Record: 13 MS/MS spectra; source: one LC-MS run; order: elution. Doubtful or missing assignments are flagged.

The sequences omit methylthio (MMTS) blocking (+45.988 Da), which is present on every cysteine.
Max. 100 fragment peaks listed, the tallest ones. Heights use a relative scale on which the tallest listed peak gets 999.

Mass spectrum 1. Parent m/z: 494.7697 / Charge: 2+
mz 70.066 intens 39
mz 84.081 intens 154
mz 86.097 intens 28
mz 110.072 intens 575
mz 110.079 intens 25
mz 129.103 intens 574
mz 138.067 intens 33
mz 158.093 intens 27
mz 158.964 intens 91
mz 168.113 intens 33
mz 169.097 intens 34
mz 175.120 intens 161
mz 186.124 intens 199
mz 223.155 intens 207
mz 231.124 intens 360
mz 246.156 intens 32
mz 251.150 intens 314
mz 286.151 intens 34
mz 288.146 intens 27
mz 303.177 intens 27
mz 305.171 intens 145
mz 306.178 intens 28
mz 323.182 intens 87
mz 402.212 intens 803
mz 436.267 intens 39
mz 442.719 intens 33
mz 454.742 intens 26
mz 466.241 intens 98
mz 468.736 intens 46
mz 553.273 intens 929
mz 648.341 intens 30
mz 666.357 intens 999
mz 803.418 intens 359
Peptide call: GKHLSYQR
Certainty: secure, 99%
Elemental formula: C43H69N15O12; Order taken from the database: G1-K2
Fragment annotation:
ion	m/z
y1	175.120
y2	303.177
y3	466.241
y4	553.273
y5	666.357
y6	803.418
y6++	402.212
b2	186.124
b3	323.182
b4	436.267
y1-NH3	158.093
y2-NH3	286.151
y5-H2O	648.341
b2-H2O	168.113
b2-NH3	169.097
b3-H2O	305.171
int HL-CO	223.155
int HL	251.150
imm K-NH3	84.081
imm L/I	86.097
imm H	110.072

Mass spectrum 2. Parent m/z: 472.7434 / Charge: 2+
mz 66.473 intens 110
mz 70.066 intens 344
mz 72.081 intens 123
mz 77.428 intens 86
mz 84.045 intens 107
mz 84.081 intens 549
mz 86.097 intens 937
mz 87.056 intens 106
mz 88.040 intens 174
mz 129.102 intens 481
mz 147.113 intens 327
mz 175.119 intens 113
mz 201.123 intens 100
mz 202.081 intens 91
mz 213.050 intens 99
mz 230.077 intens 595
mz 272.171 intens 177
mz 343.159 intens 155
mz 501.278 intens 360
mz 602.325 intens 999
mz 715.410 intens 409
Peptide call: NDLTTQPR
Certainty: secure, 99%
Elemental formula: C38H65N13O15; Order taken from the database: N1-D2, T5-Q6
Fragment annotation:
ion	m/z
y1	175.119
y2	272.171
y4	501.278
y5	602.325
y6	715.410
b2	230.077
b3	343.159
b2-NH3	213.050
a1	87.056
a2	202.081
imm P	70.066
imm Q-NH3	84.045
imm L/I	86.097
imm D	88.040

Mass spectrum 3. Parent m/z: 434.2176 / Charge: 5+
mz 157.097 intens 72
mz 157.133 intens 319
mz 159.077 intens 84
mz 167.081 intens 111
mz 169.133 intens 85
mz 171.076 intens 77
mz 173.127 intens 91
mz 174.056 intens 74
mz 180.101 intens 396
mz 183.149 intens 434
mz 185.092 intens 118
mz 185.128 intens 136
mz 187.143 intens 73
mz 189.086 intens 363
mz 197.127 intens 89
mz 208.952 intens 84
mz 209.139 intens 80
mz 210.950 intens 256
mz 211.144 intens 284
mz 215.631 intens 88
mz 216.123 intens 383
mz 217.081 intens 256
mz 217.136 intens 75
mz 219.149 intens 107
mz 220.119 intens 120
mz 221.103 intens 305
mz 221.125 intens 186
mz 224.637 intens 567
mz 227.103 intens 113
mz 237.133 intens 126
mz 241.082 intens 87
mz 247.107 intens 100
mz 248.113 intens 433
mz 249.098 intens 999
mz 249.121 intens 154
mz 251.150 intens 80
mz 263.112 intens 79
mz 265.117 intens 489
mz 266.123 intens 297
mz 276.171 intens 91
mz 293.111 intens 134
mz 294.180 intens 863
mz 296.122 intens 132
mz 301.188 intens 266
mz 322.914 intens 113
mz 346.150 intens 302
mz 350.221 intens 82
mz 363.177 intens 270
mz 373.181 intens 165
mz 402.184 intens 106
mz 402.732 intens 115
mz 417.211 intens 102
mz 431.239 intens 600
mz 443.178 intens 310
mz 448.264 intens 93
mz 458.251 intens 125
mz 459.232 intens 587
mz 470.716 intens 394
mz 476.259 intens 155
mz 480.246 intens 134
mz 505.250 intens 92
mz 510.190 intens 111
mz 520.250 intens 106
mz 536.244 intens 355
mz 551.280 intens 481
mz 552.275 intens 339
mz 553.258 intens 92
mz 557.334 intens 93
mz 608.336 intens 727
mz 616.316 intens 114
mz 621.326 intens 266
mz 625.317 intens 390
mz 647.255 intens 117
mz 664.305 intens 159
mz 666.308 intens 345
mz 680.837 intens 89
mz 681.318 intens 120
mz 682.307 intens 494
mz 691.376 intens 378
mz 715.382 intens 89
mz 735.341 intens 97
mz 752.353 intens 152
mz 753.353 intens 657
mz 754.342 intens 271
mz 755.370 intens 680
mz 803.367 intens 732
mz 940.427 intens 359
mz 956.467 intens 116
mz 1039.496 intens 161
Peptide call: QHPLPSEEPLVHHDAGEFK
Certainty: secure, 99%
Elemental formula: C97H143N27O30; Order taken from the database: Q1-H2, P5-E8, P9-L10, G16-E17, F18-K19
Fragment annotation:
ion	m/z
y2	294.180
y4	480.246
y5	551.280
y6	666.308
y7	803.367
y7++	402.184
y8	940.427
y8++	470.716
y9	1039.496
y9++	520.250
y11++	625.317
y11+++	417.211
b2	266.123
b3	363.177
b4	476.259
y2-H2O	276.171
y11-H2O++	616.316
y12-H2O++	680.837
y12-NH3++	681.318
b2-H2O	248.113
b2-NH3	249.098
b3-NH3	346.150
b4-H2O	458.251
b4-NH3	459.232
a4	448.264
int PSEE	443.178

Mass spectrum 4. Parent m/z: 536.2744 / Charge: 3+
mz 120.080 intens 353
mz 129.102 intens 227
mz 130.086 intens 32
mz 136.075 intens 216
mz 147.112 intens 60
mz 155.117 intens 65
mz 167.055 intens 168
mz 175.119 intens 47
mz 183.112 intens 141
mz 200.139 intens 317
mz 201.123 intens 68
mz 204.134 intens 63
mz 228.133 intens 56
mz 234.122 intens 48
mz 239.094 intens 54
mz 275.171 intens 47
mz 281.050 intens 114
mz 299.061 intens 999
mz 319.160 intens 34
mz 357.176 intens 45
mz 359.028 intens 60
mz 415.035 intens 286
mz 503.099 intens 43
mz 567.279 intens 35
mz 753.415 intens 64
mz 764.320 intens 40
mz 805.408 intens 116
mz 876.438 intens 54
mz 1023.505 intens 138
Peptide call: NIEVQFASEEANKK
Certainty: probable, 90%
Elemental formula: C69H111N19O25; Order taken from the database: N1-I2, V4-Q5, S8-K13
Fragment annotation:
ion	m/z
y1	147.112
y7	805.408
y8	876.438
y9	1023.505
b2	228.133
b3	357.176
y1-H2O	129.102
y1-NH3	130.086
b5-NH3	567.279
a2	200.139
imm F	120.080

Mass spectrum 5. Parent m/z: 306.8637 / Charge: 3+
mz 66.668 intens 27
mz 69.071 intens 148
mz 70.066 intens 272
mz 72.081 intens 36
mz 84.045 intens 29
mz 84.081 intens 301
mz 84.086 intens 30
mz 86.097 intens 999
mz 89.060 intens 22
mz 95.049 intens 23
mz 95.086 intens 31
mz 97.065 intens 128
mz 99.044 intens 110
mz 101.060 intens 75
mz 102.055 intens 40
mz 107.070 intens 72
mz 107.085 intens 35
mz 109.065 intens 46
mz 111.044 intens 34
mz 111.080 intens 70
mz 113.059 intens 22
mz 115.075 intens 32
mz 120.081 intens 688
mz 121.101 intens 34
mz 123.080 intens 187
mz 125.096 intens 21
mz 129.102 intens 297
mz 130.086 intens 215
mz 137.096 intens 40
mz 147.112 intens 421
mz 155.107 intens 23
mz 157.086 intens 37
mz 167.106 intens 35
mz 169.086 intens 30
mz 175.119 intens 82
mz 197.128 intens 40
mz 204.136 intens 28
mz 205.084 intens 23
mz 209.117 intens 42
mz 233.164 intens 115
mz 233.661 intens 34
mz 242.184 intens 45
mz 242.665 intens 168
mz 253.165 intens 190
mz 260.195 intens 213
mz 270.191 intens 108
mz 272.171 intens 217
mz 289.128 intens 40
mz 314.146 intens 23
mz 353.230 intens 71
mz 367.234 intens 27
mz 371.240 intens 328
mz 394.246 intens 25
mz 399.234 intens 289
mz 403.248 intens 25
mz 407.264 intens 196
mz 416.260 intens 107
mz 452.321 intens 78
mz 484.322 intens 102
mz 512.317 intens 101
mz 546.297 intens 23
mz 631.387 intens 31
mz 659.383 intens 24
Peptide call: LREIFLK
Certainty: secure, 99%
Elemental formula: C44H75N11O10; Order taken from the database: none
Fragment annotation:
ion	m/z
y1	147.112
y2	260.195
y3	407.264
y3++	204.136
y6++	403.248
b2	270.191
b3	399.234
b4	512.317
b5	659.383
y1-H2O	129.102
y1-NH3	130.086
y2-H2O	242.184
y6-H2O++	394.246
b2-NH3	253.165
a3	371.240
a4	484.322
a5	631.387
imm E-H2O	84.045
imm K-NH3	84.081
imm L/I	86.097
imm E	102.055
imm F	120.081

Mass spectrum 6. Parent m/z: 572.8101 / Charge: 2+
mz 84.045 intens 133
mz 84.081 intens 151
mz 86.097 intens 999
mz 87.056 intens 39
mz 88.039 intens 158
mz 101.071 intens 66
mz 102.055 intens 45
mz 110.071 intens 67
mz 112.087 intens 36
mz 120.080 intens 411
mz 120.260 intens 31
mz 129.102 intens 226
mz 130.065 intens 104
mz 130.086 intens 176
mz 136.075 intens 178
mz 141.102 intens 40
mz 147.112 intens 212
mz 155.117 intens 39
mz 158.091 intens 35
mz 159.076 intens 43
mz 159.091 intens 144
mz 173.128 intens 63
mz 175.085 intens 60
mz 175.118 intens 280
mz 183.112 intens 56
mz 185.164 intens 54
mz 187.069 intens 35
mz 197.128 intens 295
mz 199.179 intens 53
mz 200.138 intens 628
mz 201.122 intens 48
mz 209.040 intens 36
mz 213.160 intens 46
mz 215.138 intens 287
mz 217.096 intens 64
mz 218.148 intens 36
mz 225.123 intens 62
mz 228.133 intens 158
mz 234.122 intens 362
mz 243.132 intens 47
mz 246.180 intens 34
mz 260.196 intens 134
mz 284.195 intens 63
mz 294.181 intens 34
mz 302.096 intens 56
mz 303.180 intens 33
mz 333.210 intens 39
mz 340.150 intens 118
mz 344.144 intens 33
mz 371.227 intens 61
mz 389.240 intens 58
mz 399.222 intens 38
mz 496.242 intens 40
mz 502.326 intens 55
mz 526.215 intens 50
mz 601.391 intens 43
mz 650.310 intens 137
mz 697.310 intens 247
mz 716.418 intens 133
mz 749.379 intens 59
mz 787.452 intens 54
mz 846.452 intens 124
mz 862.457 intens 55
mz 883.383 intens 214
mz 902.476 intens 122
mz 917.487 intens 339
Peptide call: ELDADVIEIK
Certainty: secure, 99%
Elemental formula: C50H85N11O19; Order taken from the database: E1-L2
Fragment annotation:
ion	m/z
y1	147.112
y2	260.196
y3	389.240
y4	502.326
y5	601.391
y6	716.418
y7	787.452
y8	902.476
b2	243.132
y1-H2O	129.102
y1-NH3	130.086
y3-H2O	371.227
b2-H2O	225.123
b3-H2O	340.150
b5-H2O	526.215
a1	102.055
a2	215.138
int DAD	302.096
int ADVI	399.222
imm E-H2O	84.045
imm K-NH3	84.081
imm L/I	86.097
imm D	88.039

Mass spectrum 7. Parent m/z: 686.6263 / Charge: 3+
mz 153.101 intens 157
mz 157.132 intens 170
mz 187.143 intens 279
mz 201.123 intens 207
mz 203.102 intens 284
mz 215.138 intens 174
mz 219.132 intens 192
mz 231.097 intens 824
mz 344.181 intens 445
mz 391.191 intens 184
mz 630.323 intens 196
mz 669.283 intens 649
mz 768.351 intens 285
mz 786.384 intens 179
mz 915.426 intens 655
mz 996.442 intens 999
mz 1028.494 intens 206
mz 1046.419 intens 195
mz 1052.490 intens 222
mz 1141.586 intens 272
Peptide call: QCIMQHFQPMVYDESR
Certainty: probable, 90%
Elemental formula: C87H132N24O26S4; Order taken from the database: Q1-Q8, P9-M10, Y12-D13, E14-R16
Fragment annotation:
ion	m/z
y3	391.191
y5	669.283
y6	768.351
y8	996.442

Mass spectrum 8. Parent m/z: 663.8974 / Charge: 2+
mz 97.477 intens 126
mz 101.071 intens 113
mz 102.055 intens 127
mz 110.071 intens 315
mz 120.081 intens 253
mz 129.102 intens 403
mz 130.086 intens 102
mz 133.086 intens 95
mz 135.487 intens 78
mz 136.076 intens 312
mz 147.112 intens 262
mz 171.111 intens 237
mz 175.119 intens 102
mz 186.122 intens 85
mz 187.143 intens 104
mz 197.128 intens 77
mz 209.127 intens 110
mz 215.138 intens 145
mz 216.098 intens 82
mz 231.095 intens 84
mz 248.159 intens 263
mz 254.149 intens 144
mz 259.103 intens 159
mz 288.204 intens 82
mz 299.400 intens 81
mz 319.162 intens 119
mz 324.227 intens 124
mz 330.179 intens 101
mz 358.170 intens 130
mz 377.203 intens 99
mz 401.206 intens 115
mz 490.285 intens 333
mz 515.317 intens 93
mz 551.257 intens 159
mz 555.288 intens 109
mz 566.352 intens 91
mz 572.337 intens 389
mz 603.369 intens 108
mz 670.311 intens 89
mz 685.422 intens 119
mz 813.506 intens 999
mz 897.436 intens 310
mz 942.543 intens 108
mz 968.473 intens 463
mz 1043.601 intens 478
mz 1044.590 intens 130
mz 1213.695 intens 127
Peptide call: LGITEPIIIETK
Certainty: secure, 99%
Elemental formula: C61H107N13O19; Order taken from the database: P6-I7
Fragment annotation:
ion	m/z
y1	147.112
y2	248.159
y3	377.203
y4	490.285
y5	603.369
y7	813.506
y8	942.543
y9	1043.601
y11	1213.695
b2	171.111
y1-H2O	129.102
y1-NH3	130.086
int PII	324.227
int PIIIE	566.352
imm E	102.055

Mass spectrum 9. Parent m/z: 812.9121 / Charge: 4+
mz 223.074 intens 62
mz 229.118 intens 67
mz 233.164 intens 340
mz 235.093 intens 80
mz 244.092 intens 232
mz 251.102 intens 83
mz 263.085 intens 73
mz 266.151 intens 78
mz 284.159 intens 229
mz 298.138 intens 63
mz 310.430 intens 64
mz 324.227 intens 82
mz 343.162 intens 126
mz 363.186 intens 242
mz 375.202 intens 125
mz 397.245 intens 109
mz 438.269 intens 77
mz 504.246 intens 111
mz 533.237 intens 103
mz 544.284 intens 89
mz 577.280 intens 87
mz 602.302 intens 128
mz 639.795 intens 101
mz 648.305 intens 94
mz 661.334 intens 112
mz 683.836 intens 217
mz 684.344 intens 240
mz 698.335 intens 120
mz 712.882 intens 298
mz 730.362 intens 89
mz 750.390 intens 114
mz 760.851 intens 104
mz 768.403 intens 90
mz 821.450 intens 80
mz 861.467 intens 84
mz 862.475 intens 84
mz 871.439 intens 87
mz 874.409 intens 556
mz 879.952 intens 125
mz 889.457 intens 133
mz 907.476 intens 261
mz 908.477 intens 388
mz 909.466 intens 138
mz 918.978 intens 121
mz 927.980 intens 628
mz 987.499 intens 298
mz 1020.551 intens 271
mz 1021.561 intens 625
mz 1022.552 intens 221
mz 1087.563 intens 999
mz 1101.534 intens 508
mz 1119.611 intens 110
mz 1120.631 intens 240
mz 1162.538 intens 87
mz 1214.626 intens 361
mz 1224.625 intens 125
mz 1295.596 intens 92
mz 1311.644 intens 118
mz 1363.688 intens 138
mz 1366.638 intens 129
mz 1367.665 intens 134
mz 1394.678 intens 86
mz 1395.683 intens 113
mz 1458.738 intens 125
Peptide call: FRNDKLDYENVPSVIFSHPEAGSIGISEK
Certainty: probable, 90%
Elemental formula: C145H222N38O47; Order taken from the database: F1-D4, L6-D7, Y8-N10, P12-I15, P19-E20, A21-I26, S27-K29
Fragment annotation:
ion	m/z
y3	363.186
y9	861.467
y11	1087.563
y11++	544.284
y12	1224.625
y13	1311.644
y14	1458.738
y18++	927.980
b4	533.237
b5	661.334
b7	889.457
b10	1295.596
b10++	648.305
b11	1394.678
y18-H2O++	918.978
b7-H2O	871.439
b10-NH3++	639.795
int VPS-H2O	266.151
int VPS	284.159
int PEA	298.138
int ENV	343.162
int PSVI	397.245
y9 isotope	862.475
b11 isotope	1395.683

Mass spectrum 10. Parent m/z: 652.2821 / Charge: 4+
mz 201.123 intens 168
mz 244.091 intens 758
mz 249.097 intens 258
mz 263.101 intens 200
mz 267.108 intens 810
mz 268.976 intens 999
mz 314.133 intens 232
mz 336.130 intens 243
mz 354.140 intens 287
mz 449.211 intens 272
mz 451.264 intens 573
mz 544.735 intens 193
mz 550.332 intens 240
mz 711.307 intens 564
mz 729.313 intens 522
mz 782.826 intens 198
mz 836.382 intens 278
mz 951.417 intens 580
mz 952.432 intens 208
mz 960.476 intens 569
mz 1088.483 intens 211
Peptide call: EHSLFDPTDFDVDHDCHVIYR
Certainty: probable, 90%
Elemental formula: C114H160N30O37S2; Order taken from the database: E1-H2, L4-D6, P7-D9, F10-D13, C16-H17, I19-R21
Fragment annotation:
ion	m/z
y3	451.264
y4	550.332
y6	836.382
y7	951.417
y8	1088.483
y8++	544.735
y12++	782.826
b2	267.108
b3	354.140
b6	729.313
b2-H2O	249.097
b3-H2O	336.130
b4-H2O	449.211
b6-H2O	711.307
int SL	201.123
int FD	263.101
int DPT	314.133

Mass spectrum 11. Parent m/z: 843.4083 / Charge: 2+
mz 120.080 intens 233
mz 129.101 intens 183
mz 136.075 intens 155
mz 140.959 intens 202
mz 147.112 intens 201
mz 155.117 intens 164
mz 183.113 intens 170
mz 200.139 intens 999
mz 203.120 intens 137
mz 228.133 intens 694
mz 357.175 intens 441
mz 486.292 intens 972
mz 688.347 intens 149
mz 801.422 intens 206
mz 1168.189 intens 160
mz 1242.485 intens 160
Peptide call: NIEFM[+15.9949]SFLSDPIEK
Certainty: probable, 90%
Elemental formula: C76H116N16O25S; Order taken from the database: N1-I2, F4-F7, S9-D10, P11-E13
Fragment annotation:
ion	m/z
y1	147.112
y4	486.292
y6	688.347
y7	801.422
b2	228.133
b3	357.175
y1-H2O	129.101
a2	200.139
imm F	120.080

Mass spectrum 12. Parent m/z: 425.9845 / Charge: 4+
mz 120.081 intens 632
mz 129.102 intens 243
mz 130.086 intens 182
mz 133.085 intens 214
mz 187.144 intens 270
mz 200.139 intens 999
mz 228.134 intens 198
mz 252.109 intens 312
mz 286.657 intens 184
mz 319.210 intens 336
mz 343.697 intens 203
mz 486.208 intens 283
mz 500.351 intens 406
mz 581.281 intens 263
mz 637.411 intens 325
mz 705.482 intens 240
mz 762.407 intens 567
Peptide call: GGHFSLLNIMNELKK
Certainty: uncertain, 60%
Fragment annotation:
ion	m/z
y6	762.407
b3	252.109
b5	486.208
y1-H2O	129.102
y1-NH3	130.086
b6-H2O	581.281
imm F	120.081

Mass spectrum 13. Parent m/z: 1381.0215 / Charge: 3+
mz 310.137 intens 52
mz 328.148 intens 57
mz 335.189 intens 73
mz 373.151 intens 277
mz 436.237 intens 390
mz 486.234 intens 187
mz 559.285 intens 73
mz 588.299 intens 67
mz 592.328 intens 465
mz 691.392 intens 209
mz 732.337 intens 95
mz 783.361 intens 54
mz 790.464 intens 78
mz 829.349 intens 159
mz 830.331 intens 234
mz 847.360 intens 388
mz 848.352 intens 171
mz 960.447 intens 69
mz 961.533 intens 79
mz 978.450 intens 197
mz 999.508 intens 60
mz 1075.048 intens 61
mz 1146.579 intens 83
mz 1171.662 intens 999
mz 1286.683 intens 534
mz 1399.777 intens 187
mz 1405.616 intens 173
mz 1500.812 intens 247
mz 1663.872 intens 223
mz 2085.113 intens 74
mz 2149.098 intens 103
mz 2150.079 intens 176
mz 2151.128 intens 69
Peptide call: DTLNAM[+15.9949]NAPLQGYPTELFPM[+15.9949]QLYTLDPLGNVVGVTSTK
Certainty: probable, 90%
Elemental formula: C184H290N44O60S2; Order taken from the database: D1-A8, P9-Y13, P14-F18, P19-L22, P27-L28, G29-N30, G33-V34, S36-K38
Fragment annotation:
ion	m/z
y3	335.189
y4	436.237
y6	592.328
y7	691.392
y8	790.464
y10	961.533
y12	1171.662
y13	1286.683
y14	1399.777
y15	1500.812
y16	1663.872
y20	2149.098
y20++	1075.048
b8	847.360
b13	1405.616
y20-CH4SO	2085.113
b8-CH4SO	783.361
b8-H2O	829.349
b8-NH3	830.331
int PTE-H2O	310.137
int PTE	328.148
int PM[+15.9949]Q	373.151
int PM[+15.9949]QL	486.234
int PLQGY	559.285
int PTELF	588.299

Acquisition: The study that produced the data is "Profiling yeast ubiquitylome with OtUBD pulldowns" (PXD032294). The sample originates from Saccharomyces cerevisiae. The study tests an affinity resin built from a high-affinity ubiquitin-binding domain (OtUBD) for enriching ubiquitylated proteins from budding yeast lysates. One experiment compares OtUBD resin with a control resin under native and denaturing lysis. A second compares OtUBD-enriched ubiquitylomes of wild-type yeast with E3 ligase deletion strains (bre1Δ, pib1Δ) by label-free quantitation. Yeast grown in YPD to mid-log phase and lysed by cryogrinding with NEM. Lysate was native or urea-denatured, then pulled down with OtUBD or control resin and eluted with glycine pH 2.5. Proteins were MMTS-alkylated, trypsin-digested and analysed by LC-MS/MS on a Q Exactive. Recorded for this sample: material: whole cell lysate, affinity pulldown eluate; medium: YPD; time: mid-exponential phase. Peptides were generated by digestion with trypsin. Acquired on Q Exactive.